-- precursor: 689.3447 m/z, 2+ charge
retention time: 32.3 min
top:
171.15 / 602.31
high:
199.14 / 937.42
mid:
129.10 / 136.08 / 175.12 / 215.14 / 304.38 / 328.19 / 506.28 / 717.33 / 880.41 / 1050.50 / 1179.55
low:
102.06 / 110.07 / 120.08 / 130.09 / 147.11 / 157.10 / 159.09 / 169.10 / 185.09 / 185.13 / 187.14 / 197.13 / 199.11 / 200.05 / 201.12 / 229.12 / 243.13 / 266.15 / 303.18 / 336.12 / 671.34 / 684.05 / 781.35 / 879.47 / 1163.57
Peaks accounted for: y1 (175.12), y3 (303.18), y6 (602.31), y7 (717.33), y9 (937.42), y10 (1050.50), y11 (1179.55), b2 (199.14), b3 (328.19), a2 (171.15), internal-PA (169.10), internal-VE-CO (201.12), internal-EL-CO (215.14), internal-VE (229.12), internal-EL (243.13), internal-GYD (336.12), immonium E (102.06), immonium Y (136.08)
Proposed peptides: {"VVELGYDPAMGAR": "firm"}
Mass error: -0.7 ppm | Cleavages seen: 7 of 12 | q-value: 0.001 | Protein match: Clp R domain-containing protein (PCOR1329_LOCUS84172, A0ABN9YAV7) | Residues: 938-950 | Measured neutral mass: 1376.675 Da | Residues whose order the peaks leave open: G5-Y6, P8-M10, G11-A12

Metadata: Sample from Prorocentrum donghaiense. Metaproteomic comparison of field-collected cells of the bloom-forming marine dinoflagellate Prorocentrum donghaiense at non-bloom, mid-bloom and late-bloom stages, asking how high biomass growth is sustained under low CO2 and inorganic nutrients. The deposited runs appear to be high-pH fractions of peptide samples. Proteolysis: trypsin. Mass spectrometer Q Exactive HF, fragmentation HCD.